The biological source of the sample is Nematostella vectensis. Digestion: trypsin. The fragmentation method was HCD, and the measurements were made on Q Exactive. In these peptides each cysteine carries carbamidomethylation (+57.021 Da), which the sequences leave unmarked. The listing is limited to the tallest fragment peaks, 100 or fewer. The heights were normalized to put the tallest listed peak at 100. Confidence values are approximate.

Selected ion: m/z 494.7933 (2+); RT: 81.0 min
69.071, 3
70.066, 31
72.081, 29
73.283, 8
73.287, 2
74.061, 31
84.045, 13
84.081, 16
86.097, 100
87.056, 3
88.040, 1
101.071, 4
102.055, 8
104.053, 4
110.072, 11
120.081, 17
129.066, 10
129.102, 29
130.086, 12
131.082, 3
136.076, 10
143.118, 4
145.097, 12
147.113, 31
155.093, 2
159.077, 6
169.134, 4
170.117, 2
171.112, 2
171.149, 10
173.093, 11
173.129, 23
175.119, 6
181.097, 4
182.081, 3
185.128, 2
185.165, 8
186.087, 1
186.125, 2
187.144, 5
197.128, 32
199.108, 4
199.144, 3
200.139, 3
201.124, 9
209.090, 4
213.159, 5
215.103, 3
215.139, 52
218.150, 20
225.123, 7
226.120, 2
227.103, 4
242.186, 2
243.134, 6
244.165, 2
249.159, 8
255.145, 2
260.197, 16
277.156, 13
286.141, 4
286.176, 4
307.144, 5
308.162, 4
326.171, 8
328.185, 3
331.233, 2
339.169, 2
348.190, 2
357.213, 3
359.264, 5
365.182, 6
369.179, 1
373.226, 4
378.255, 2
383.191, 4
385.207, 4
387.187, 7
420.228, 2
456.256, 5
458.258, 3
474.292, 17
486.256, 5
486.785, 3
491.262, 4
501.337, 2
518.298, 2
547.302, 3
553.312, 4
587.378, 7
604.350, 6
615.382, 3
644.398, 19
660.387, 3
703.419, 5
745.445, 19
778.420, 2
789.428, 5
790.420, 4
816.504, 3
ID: TALVLALCK
Estimated confidence: good
Mods: only the fixed ones
Elemental formula: C44H81N11O12S
Mass error: -6.7 ppm
Share of listed intensity explained: 34%
Backbone bonds with an ion: 7 of 8
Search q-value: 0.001
Observed mass: 987.572 Da
Assignments: imm(L/I) = 86.097, a1 = 74.061, y1 = 147.113, y1-H2O = 129.102, imm(V) = 72.081, imm(K-NH3) = 84.081, y1-NH3 = 130.086, a2 = 145.097, b2 = 173.093, y5 = 604.350, y2 = 307.144, y6 = 703.419, b3 = 286.176, y4 = 491.262, y7 = 816.504, y3 = 420.228
Apparently also in the isolation window: EITGIDVLK/2 at m/z 494.29, with b2 = 243.134, y2 = 260.197, y3 = 359.264, y4 = 474.292, y5 = 587.378, y6 = 644.398, y7 = 745.445